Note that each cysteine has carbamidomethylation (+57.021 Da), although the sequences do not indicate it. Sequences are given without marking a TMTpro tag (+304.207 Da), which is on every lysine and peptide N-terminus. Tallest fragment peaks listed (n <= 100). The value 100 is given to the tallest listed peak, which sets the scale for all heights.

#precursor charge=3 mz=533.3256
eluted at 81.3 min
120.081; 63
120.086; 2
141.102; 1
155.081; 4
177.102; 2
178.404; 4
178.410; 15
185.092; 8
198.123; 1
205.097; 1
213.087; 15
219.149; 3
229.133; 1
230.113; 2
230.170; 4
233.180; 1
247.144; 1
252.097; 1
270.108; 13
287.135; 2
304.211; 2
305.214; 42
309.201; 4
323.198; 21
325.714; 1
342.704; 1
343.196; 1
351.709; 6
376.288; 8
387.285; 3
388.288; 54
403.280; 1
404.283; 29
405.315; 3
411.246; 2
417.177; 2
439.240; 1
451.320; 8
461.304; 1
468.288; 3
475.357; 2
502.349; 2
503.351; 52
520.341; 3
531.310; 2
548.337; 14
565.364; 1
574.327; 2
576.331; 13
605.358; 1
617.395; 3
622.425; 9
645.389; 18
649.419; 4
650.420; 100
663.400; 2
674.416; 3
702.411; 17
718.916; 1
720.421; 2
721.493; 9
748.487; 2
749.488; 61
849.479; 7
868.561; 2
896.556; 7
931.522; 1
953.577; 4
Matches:
1. VVFVFGPD[Dehydrated]K, probability 90%
Mods: dehydration on D8
Elemental formula: C66[13C]14H122N12[15N]4O17
Theoretical neutral mass: 1596.9525 Da
Bond coverage: 8 of 8
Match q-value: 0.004
Protein: Peroxiredoxin-6 (PRDX6, P30041)
Residues whose order the peaks leave open: none
Peak identities:
mz,ion
120.081,imm F
155.081,internal-GP
177.102,internal-FG-CO
205.097,internal-FG
219.149,internal-VF-CO
247.144,internal-VF
252.097,internal-GPD[Dehydrated]
305.214,intact tag
323.198,y3++
342.704,y4-H2O++
343.196,y4-NH3++
351.709,y4++
376.288,a1+
404.283,b1+
451.320,y1+
475.357,a2+
503.351,b2+
531.310,y2-NH3+
548.337,y2+
622.425,a3+
645.389,y3+
650.420,b3+
702.411,y4+
721.493,a4+
749.488,b4+
849.479,y5+
868.561,a5+
896.556,b5+
931.522,y6-NH3+
953.577,b6+

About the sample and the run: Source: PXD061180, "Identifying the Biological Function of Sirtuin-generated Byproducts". The origin of the sample is Homo sapiens. The sample: strain: HCT116; material: cell lysate; extract: soluble fraction after 48-58 °C heat gradient; multiplexed treatments: water control, O-acetyl-ADP-ribose, ADP-ribose, nicotinamide, NAD, AMP (1 mM each). Proteins were cut into peptides with trypsin. Spectra were recorded on Orbitrap Fusion Lumos using HCD fragmentation.